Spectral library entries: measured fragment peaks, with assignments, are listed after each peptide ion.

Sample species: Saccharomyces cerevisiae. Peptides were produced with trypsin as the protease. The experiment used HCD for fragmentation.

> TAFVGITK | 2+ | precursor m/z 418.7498
100.08	1	?
101.07	14	?
120.08	41	immonium F
127.09	3	?
129.10	8	y(1)-H2O
130.09	3	y(1)-NH3
143.12	3	int. GI-CO
145.10	100	a(2)
147.11	9	y(1)
155.08	2	b(2)-H2O
171.11	2	int. GI
173.09	39	b(2)
173.11	1	?
191.12	6	int. AF-CO
215.14	1	int. IT
219.11	3	int. AF
219.15	13	int. FV-CO
220.15	1	?
230.15	7	y(2)-H2O
247.15	8	int. FV
248.16	30	y(2)
254.15	2	int. GIT-H2O
270.18	2	int. VGI
272.16	5	int. GIT
275.14	2	?
302.15	1	b(3)-H2O
304.17	16	int. FVG
320.16	4	b(3)
332.71	1	y(6)(2+)
353.22	2	?
361.24	4	y(3)
371.23	3	int. VGIT
375.20	3	int. AFVG
389.26	8	?
400.26	1	y(4)-H2O
405.22	1	?
409.75	1	p-H2O(2+)
458.24	1	b(5)-H2O
499.33	1	y(5)-H2O
500.29	1	?
517.24	1	?
517.34	24	y(5)
646.40	2	y(6)-H2O
664.41	46	y(6)
735.44	9	y(7)
Estimated probability: 99%

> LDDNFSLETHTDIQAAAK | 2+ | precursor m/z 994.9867
119.62	35	?
129.10	56	y(1)-H2O
147.11	63	y(1)
175.12	51	?
218.15	63	y(2)
237.16	30	?
344.15	32	b(3)
345.32	27	?
360.23	34	y(4)
458.19	40	b(4)
488.28	33	y(5)
674.82	35	?
675.27	51	b(6)-NH3
817.43	47	y(8)
954.50	63	y(9)
1055.56	82	y(10)
1184.60	100	y(11)
1256.58	34	?
1297.70	52	y(12)
1384.71	92	y(13)
Estimated probability: 99%

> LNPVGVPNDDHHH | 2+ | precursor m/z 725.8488
110.07	9	immonium H
129.10	2	?
156.08	15	y(1)
169.13	32	int. PV-CO
183.11	6	?
197.13	17	int. PV
200.14	4	a(2)
211.11	6	b(2)-NH3
212.10	2	int. NP
228.14	29	b(2)
235.09	2	?
254.15	29	int. PVG
275.13	13	y(2)-H2O
282.18	4	?
293.14	8	y(2)
294.14	2	?
311.17	3	int. NPV
325.19	3	b(3)
325.23	27	?
351.17	3	?
353.22	21	int. PVGV
368.19	3	int. NPVG
379.16	3	?
379.24	3	?
396.26	3	?
407.23	3	b(4)-NH3
430.20	12	y(3)
436.18	8	y(7)(2+)
442.16	2	int. PNDD
450.24	3	?
464.25	7	b(5)-NH3
466.30	2	?
467.26	2	?
481.28	4	b(5)
535.33	2	?
545.23	6	y(4)
551.22	2	?
563.32	4	b(6)-NH3
579.22	10	int. PNDDH
580.35	4	b(6)
603.28	2	y(11)-H2O(2+)
612.28	13	y(11)(2+)
660.25	2	y(5)
688.28	7	?
698.27	3	?
716.28	22	int. PNDDHH
734.29	8	?
735.31	5	?
774.29	3	y(6)
794.38	2	?
825.34	2	?
844.38	3	?
853.34	12	y(7)-H2O
871.35	100	y(7)
890.38	3	?
931.42	3	?
970.41	6	y(8)
971.43	3	?
1009.42	4	y(9)-H2O
1027.44	34	y(9)
1040.49	2	?
1068.49	5	?
1126.51	6	y(10)
1223.56	11	y(11)
Estimated probability: 99%